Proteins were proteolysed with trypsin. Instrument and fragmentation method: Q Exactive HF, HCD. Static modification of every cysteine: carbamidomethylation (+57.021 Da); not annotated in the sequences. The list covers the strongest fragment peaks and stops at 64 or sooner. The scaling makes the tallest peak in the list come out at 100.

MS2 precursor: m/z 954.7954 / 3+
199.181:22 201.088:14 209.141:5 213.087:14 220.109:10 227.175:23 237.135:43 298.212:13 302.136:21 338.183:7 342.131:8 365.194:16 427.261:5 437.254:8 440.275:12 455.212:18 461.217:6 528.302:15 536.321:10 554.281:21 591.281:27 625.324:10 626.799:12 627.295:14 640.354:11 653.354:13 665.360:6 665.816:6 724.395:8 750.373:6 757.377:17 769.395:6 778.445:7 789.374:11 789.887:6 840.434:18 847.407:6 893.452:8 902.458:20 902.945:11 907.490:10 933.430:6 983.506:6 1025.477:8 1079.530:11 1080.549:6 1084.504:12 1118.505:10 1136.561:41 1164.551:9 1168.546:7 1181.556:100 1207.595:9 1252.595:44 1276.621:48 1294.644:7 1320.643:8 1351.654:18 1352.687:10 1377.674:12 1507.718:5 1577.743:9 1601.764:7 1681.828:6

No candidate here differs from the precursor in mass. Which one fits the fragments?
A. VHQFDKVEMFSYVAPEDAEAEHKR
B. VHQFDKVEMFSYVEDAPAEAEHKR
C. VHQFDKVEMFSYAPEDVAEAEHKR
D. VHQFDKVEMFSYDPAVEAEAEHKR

Best fit: A
Matched fragment ions of the b and y series: 16 for A, 12 for B, 10 for C and 10 for D.

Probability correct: 99%
Peak identities: internal AE = 201.088, a2 = 209.141, b2 = 237.135, internal PED = 342.131, b3 = 365.194, y3 = 440.275, y10++ = 591.281, y11++ = 626.799, b5 = 627.295, y5 = 640.354, b11-H2O++ = 665.816, y6 = 769.395, y7 = 840.434, b8 = 983.506, y9 = 1084.504, y10 = 1181.556, y11 = 1252.595, y12 = 1351.654, y14 = 1601.764, b14 = 1681.828